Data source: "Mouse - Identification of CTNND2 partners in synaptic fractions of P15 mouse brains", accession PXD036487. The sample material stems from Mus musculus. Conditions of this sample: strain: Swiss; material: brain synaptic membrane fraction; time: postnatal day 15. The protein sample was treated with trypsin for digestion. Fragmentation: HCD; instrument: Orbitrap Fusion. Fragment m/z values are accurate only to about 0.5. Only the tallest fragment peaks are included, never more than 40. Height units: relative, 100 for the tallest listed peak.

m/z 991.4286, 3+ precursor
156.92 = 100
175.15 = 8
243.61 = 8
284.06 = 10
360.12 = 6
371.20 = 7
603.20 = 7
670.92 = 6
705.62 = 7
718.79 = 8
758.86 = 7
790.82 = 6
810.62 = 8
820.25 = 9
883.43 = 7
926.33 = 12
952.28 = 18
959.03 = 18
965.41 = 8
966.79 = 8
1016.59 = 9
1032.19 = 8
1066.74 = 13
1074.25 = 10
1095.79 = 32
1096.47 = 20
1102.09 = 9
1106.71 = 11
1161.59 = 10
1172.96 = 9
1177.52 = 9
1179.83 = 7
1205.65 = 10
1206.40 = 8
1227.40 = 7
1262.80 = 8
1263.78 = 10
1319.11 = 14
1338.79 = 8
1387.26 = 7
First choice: DGFQDGYGTETYSDGGTYQGQWQAGKR (very likely, 90%)
PTMs: none | Formula: C128H178N36O47 | Calculated monoisotopic mass: 2971.2645 Da | Precursor error: -0.2 ppm | Organism: Mus musculus | Order not fixed by the main ion series: D1-D5, T11-Y12, S13-D14, G15-A24, G25-K26
Fragment annotation: y1-H2O = 156.92 | y1 = 175.15 | y3 = 360.12 | b6-NH3 = 603.20 | y13²⁺ = 718.79 | y15²⁺ = 820.25 | y17²⁺ = 952.28 | y18²⁺ = 1016.59 | y19²⁺ = 1066.74 | y20²⁺ = 1095.79 | y21²⁺ = 1177.52 | y22²⁺ = 1205.65 | b23-H2O²⁺ or y23²⁺ = 1262.80